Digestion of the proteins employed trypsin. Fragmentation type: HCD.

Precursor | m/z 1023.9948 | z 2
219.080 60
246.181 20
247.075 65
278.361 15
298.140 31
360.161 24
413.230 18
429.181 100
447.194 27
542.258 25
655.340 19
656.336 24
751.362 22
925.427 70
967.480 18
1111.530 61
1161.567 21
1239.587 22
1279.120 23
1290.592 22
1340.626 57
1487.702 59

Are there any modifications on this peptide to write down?
Negative.

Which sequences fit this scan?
{"DMISIFTQSVSSNFEDVK": "99%"}

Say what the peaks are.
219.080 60 a(2)+
246.181 20 y(2)+
247.075 65 b(2)+
278.361 15 unassigned
298.140 31 unassigned
360.161 24 b(3)+
413.230 18 unassigned
429.181 100 b(4)-H2O+
447.194 27 b(4)+
542.258 25 unassigned
655.340 19 unassigned
656.336 24 unassigned
751.362 22 y(6)+
925.427 70 y(8)+
967.480 18 unassigned
1111.530 61 y(10)+
1161.567 21 unassigned
1239.587 22 y(11)+
1279.120 23 unassigned
1290.592 22 unassigned
1340.626 57 y(12)+
1487.702 59 y(13)+

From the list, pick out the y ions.
y2, y6, y8, y10, y11, y12 and y13.

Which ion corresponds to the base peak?
The identity of the m/z 429.181 peak is b(4)-H2O+: the first 4 residues (DMIS), charge 1+ after loss of water.